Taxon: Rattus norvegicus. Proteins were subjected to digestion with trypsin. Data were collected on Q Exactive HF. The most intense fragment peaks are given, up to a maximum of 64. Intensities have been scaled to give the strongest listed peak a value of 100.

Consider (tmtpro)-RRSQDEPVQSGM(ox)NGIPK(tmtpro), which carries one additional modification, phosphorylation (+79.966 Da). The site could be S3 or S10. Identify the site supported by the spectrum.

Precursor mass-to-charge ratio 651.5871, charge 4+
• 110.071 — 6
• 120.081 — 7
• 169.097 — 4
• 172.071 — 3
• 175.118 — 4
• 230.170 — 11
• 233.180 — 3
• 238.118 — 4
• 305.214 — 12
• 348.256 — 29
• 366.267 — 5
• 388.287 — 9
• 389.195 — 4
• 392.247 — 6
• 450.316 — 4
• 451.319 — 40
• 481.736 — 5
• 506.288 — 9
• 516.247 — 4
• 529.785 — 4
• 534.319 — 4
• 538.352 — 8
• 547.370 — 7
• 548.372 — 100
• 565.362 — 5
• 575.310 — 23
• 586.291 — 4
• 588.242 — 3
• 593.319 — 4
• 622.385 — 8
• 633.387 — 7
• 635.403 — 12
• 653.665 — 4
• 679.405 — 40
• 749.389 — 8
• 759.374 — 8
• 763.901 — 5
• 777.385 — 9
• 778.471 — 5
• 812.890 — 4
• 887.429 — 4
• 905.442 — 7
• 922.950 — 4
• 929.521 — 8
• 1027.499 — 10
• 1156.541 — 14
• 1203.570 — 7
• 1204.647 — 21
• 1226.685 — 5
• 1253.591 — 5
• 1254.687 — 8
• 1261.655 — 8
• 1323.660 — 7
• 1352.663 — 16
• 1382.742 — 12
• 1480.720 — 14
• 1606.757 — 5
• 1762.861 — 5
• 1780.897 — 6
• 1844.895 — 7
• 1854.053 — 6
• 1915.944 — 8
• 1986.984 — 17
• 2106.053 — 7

(tmtpro)-RRS(ph)QDEPVQSGM(ox)NGIPK(tmtpro), with S3 as the site. Compatible with b6 at 1156.541, b8 at 1352.663 and b9 at 1480.720: S3. Not compatible: S10.

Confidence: secure, 99%
Explained peaks:
ion	m/z
cleaved tag	305.21
y1	451.32
b6-H3PO4++	529.79
y2	548.37
b11-H3PO4++	763.90
b11++	812.89
b14-H3PO4++	922.95
b5-H3PO4	929.52
b5	1027.50
b6	1156.54
b7	1253.59
b8-H3PO4	1254.69
b8	1352.66
b9-H3PO4	1382.74
b9	1480.72
b11-H2O	1606.76
b14-H3PO4	1844.90